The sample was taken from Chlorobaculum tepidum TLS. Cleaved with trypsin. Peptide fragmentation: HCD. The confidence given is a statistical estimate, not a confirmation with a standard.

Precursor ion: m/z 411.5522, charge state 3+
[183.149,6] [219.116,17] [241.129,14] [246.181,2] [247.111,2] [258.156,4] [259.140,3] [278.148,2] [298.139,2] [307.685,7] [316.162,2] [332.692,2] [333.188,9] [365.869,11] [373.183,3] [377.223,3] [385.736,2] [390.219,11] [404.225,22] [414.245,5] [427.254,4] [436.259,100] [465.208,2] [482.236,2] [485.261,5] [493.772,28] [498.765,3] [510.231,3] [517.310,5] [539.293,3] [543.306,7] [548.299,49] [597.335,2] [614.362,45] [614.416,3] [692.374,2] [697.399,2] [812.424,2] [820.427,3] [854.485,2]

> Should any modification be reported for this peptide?
Yes, it is modified: oxidation on M1.

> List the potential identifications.
M[+15.9949]VDTRPIAGTR (99%)

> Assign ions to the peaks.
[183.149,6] [none] [219.116,17] [a2] [241.129,14] [none] [246.181,2] [none] [247.111,2] [b2] [258.156,4] [y2-H2O] [259.140,3] [y2-NH3] [278.148,2] [none] [298.139,2] [b3-CH4SO] [307.685,7] [y6++] [316.162,2] [y3-NH3] [332.692,2] [none] [333.188,9] [y3] [365.869,11] [none] [373.183,3] [int DTR] [377.223,3] [y7-NH3++] [385.736,2] [y7++] [390.219,11] [precursor-CH4SO+++] [404.225,22] [y4] [414.245,5] [none] [427.254,4] [y8-H2O++] [436.259,100] [y8++] [465.208,2] [none] [482.236,2] [none] [485.261,5] [y9-NH3++] [493.772,28] [y9++] [498.765,3] [none] [510.231,3] [none] [517.310,5] [y5] [539.293,3] [none] [543.306,7] [y10++] [548.299,49] [none] [597.335,2] [y6-NH3] [614.362,45] [y6] [614.416,3] [none] [692.374,2] [none] [697.399,2] [none] [812.424,2] [none] [820.427,3] [none] [854.485,2] [y8-NH3]